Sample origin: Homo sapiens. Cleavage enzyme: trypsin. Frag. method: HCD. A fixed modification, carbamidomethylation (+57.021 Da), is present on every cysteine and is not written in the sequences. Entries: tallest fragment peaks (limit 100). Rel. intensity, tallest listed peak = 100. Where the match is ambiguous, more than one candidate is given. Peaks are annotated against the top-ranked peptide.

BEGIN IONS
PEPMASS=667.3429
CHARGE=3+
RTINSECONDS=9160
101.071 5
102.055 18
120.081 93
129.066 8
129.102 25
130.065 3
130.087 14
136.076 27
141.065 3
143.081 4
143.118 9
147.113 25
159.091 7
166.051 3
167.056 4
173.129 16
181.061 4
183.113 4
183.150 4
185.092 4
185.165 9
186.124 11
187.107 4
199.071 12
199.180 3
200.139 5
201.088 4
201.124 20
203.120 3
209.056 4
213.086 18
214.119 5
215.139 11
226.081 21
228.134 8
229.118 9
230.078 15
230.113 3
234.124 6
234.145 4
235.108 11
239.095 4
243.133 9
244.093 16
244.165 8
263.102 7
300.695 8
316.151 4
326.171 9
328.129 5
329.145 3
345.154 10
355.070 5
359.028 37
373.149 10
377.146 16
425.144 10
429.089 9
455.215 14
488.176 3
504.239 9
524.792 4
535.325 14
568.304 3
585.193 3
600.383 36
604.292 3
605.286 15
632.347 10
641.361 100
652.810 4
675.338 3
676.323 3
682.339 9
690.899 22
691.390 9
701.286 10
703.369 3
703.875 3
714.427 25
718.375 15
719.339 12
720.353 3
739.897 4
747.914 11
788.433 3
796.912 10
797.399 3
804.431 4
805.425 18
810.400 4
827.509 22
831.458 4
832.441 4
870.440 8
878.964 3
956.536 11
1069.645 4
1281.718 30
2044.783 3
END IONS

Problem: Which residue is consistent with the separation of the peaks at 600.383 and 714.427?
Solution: With a residue mass of 114.043, asparagine (N) matches the gap of 114.044.

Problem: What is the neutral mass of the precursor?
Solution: The expression (m/z − 1.00728) × 3 evaluates to 1999.007 Da.

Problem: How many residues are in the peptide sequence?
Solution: Residue count: 17.

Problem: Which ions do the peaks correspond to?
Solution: y1 +K = 147.113, y2 +S = 234.145, y5 +PIR = 600.383, y5++ = 300.695, y6 +N = 714.427, y7 +L = 827.509, y9 +LE = 1069.645, y9++ = 535.325, y11 +PD = 1281.718, y11++ = 641.361, y12++ +V = 690.899, y13++ +N = 747.914, y14++ +N(+0.98) = 805.425, y15++ +F = 878.964, b2 +EN = 244.093, y1-H2O = 129.102, y1-NH3 = 130.087, y14-NH3++ = 796.912, b2-H2O = 226.081, b3-H2O = 373.149, b4-H2O = 488.176, b6-H2O = 701.286, a1 = 102.055, internal PD-CO = 185.092, internal NV-CO = 186.124, internal LN-CO = 200.139, internal PD = 213.086, internal NV = 214.119, internal LE-CO = 215.139, internal LN = 228.134, internal DL = 229.118, internal N(+0.98)N = 230.078, internal FN(+0.98)-CO = 235.108, internal LE = 243.133, internal FN(+0.98) = 263.102, internal PDL = 326.171, internal N(+0.98)NV = 329.145, internal NFN(+0.98) = 377.146, internal PDLE = 455.215, internal PDLELN = 682.339, imm F = 120.081

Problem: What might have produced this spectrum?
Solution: ENFN(+0.98)NVPDLELNPIRSK 0.95
Apparently also in the isolation window: TVDFTQDSNYLLTGGQDK (3+, m/z 667.99): b2 = 201.124, b3 = 316.151, y5 = 504.239, y6 = 605.286, y7 = 718.375, y8 = 831.458